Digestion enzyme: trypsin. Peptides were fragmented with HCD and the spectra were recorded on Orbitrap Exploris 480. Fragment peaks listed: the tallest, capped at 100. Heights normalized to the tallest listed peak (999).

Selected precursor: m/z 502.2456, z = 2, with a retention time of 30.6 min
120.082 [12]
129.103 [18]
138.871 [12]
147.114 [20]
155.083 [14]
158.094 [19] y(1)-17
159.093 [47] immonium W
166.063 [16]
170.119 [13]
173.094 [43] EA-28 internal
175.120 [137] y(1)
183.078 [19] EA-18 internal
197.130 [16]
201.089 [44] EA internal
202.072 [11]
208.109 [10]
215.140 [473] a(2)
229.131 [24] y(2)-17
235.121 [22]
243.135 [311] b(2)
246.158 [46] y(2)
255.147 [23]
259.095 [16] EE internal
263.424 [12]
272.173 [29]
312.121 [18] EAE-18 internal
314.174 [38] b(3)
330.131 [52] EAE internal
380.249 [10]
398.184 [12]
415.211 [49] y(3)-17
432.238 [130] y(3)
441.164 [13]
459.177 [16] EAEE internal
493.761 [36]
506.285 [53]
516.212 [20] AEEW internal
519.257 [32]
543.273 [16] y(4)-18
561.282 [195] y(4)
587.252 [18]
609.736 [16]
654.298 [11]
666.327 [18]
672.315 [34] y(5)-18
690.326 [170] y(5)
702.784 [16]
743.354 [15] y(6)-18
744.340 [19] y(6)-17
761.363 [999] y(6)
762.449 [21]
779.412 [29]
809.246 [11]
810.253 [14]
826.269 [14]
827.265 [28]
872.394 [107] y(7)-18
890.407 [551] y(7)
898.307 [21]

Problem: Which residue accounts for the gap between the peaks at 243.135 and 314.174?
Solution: Observed difference: 71.039. Matching residue: alanine (A). Residue mass: 71.037.

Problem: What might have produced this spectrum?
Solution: IEAEEWAR
P(correct): 0.99

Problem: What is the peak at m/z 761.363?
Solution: The peak at m/z 761.363 belongs to y(6), i.e. the last 6 residues (AEEWAR), charge 1+.

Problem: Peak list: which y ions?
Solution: y1, y2, y3, y4, y5, y6 and y7.